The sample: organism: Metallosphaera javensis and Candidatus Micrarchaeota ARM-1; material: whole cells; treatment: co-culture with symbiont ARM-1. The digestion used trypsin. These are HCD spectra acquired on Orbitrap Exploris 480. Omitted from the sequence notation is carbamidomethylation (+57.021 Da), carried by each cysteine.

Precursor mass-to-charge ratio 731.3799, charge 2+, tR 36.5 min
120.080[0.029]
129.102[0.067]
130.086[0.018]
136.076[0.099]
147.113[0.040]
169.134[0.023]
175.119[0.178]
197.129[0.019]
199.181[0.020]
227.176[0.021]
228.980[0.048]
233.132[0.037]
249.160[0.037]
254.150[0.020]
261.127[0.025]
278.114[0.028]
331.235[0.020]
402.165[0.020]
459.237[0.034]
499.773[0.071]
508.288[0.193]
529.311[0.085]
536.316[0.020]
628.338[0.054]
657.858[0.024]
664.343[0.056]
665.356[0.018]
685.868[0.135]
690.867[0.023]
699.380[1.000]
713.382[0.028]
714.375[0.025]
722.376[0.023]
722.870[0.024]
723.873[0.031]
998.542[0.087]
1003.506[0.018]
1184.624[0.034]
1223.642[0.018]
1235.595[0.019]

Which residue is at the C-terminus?
R, that is, arginine.

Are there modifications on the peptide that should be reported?
Yes. Modification list: oxidation on M1.

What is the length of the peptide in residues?
Peptide length = 12 residues.

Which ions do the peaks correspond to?
175.12 [y(1)] | 536.32 [y(4)] | 665.36 [y(5)] | 508.29 [y(8) 2+] | 657.86 [y(11) 2+] | 261.13 [b(2)] | 998.54 [y(8)-NH3] | 499.77 [y(8)-NH3 2+] | 1184.62 [y(10)-NH3] | 197.13 [b(2)-CH4SO] | 254.15 [b(3)-CH4SO] | 1223.64 [b(11)-CH4SO] | 233.13 [a(2)] | 699.38 [precursor-CH4SO 2+] | 722.38 [precursor-H2O 2+] | 722.87 [precursor-NH3 2+] | 120.08 [imm F]

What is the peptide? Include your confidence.
M(ox)LGEPPREFTIR (prob. 99%)

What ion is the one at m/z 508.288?
The peak at m/z 508.288 is assigned to y(8) 2+, which represents the last 8 residues (PPREFTIR), charge 2+.